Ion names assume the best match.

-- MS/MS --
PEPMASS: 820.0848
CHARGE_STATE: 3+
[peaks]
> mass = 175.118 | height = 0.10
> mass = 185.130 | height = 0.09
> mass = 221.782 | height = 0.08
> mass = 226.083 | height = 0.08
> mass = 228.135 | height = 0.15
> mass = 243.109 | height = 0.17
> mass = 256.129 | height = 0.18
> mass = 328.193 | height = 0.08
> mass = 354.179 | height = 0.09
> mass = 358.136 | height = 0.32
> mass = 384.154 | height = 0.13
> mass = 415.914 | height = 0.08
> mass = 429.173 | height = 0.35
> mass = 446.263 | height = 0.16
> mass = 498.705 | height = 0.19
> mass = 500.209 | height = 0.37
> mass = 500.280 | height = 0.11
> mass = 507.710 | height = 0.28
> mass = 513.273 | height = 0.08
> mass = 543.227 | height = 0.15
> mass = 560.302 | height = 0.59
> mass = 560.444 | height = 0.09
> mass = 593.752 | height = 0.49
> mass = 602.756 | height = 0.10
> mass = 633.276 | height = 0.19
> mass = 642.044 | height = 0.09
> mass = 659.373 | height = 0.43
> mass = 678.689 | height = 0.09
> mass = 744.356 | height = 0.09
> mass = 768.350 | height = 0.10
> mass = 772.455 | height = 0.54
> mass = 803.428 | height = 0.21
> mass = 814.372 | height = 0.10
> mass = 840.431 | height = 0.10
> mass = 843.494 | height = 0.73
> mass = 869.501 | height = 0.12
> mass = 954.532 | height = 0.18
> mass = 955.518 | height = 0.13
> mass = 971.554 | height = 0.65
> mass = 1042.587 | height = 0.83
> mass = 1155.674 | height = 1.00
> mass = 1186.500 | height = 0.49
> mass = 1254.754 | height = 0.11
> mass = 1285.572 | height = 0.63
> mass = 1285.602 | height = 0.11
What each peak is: 446.263: y4+, 560.302: y5+, 659.373: y6+, 772.455: y7+, 843.494: y8+, 971.554: y9+, 1042.587: y10+, 1155.674: y11+, 1254.754: y12+, 243.109: b2+, 358.136: b3+, 429.173: b4+, 500.209: b5+, 954.532: y9-NH3+, 226.083: b2-NH3+, 1186.500: b13-H2O+, 1285.572: b14-H2O+, 185.130: internal LA
Candidates, best first:
* (cam)-ANDAAGDGTTTATVLAQAIVNEGLK - likely

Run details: Species of origin: Pseudomonas aeruginosa BWHPSA046. Conditions of this sample: strain: PAO1; material: total cell lysate; extract: streptavidin enrichment of desthiobiotin-clicked proteins. Peptides were generated by digestion with trypsin. Spectra from Q Exactive Plus. Peaks come from MaxQuant's processed lists, in which most multiply charged fragments are given as 1+.